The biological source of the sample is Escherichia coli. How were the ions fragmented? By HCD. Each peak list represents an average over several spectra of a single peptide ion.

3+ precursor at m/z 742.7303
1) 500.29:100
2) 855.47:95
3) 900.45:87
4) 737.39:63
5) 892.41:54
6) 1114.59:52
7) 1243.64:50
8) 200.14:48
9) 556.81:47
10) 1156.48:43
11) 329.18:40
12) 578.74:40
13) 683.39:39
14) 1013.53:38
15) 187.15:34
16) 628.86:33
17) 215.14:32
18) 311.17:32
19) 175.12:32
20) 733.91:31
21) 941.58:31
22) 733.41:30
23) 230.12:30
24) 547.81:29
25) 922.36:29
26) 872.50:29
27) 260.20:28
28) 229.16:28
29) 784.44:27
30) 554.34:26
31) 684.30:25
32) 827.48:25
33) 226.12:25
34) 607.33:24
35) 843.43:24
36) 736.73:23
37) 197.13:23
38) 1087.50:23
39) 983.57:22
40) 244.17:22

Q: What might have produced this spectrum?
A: VRQAVETAKETLYSFDQLK
Match confidence: very strong

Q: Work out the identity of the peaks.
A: 187.15 [internal TL-CO]; 197.13 [internal TL-H2O]; 200.14 [internal AK]; 215.14 [internal TL]; 260.20 [y2]; 311.17 [internal AKE-H2O]; 329.18 [internal AKE]; 547.81 [b10-H2O(2+)]; 554.34 [b5]; 556.81 [b10(2+)]; 607.33 [b11(2+)]; 683.39 [b6]; 736.73 [precursor-H2O(3+)]; 737.39 [y6]; 784.44 [b7]; 827.48 [a8]; 855.47 [b8]; 900.45 [y7]; 983.57 [b9]; 1013.53 [y8]; 1114.59 [y9]; 1243.64 [y10]